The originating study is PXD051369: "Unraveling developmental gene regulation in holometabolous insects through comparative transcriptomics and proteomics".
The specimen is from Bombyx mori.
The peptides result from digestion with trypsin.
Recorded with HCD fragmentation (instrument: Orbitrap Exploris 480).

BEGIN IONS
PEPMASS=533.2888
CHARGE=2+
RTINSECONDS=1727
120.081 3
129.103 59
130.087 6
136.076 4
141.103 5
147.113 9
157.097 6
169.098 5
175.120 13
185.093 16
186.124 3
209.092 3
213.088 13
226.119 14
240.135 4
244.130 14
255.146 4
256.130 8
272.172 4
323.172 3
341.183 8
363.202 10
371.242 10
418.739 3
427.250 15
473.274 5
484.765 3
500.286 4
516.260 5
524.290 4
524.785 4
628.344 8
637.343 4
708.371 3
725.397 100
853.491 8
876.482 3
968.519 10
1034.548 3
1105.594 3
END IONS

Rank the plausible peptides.
PDKPQEPVR (good)

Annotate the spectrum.
y6 725.397
a2 185.093
y7++ 427.250
int(PQ) 226.119
int(DK) 244.130
y1 175.120
b2 213.088
y8 968.519
y3 371.242
y6++ 363.202
y7 853.491
b3 341.183
y5 628.344
y4 500.286
p-H2O++ 524.290
y8++ 484.765
y6-NH3 708.371
b3-H2O 323.172
y7-NH3++ 418.739